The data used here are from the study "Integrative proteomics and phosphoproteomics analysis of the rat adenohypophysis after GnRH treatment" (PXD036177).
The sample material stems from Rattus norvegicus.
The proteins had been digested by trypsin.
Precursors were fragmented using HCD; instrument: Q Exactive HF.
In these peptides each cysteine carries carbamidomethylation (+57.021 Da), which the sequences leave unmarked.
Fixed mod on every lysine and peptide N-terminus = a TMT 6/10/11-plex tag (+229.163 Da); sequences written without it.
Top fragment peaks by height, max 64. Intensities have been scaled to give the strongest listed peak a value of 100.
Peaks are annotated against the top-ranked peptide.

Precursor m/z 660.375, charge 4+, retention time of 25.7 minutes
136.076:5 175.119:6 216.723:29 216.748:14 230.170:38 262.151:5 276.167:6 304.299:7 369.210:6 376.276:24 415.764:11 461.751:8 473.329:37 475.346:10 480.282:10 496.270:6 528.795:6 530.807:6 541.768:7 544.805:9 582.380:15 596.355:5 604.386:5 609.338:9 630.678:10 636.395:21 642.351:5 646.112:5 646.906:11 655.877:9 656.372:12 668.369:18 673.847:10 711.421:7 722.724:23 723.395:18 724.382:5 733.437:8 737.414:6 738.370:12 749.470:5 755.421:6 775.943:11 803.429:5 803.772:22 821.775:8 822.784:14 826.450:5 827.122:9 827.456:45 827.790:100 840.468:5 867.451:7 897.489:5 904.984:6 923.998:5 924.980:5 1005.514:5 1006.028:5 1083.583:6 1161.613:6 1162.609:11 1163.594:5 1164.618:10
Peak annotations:
m/z 376.276: y(1)+
m/z 473.329: y(2)+
m/z 636.395: y(3)+
m/z 749.470: y(4)+
m/z 582.380: y(6)++
m/z 646.906: y(7)++
m/z 711.421: y(8)++
m/z 775.943: y(9)++
m/z 840.468: y(10)++
m/z 904.984: y(11)++
m/z 415.764: b(4)++
m/z 480.282: b(5)++
m/z 544.805: b(6)++
m/z 673.847: b(8)++
m/z 738.370: b(9)++
m/z 630.678: b(11)+++
m/z 668.369: b(12)+++
m/z 1083.583: b(13)++
m/z 722.724: b(13)+++
m/z 655.877: precursor-H2O++++
m/z 136.076: imm(Y)
m/z 230.170: intact tag
Candidate sequences:
#1 GGKEEEEEEGKIYPK, probability 99%
Elemental formula: C106[13C]16H196N22[15N]4O37
Calculated monoisotopic mass: 2637.4673 Da
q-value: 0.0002
From protein: Secretogranin-1 (Chgb, O35314)